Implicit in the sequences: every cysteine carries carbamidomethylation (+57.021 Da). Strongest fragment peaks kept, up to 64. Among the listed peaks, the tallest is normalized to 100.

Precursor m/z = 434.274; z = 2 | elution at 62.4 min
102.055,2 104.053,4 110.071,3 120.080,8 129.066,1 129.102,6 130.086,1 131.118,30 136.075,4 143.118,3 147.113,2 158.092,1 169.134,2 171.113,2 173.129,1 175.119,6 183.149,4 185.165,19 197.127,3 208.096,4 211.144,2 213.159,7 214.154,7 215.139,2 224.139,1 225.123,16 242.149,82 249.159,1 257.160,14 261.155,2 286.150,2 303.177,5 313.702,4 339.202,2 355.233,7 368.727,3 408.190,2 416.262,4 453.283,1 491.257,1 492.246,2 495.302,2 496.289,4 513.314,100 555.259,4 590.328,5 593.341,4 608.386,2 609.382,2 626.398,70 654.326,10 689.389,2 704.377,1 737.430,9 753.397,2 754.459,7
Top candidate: LQLPIGAR, confident
PTMs: none | Molecular formula: C39H70N12O10 | Calculated mass: 866.5338 Da | Explained intensity: 71% | Bond coverage: 6 of 7 | Precursor neutral mass: 866.533 Da
Explained peaks:
129.07 → internal-GA
143.12 → internal-IG-CO
158.09 → y1-NH3
171.11 → internal-IG
175.12 → y1
183.15 → internal-LP-CO
211.14 → internal-LP
214.15 → a2
224.14 → b2-H2O
225.12 → b2-NH3
242.15 → b2
257.16 → y5++
286.15 → y3-NH3
303.18 → y3
313.70 → y6++
339.20 → internal-QLP
355.23 → b3
416.26 → y4
496.29 → y5-NH3
513.31 → y5
626.40 → y6
737.43 → y7-NH3
754.46 → y7

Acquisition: Cleavage enzyme: trypsin. The instrument was Orbitrap Exploris 480, and the fragmentation method was HCD.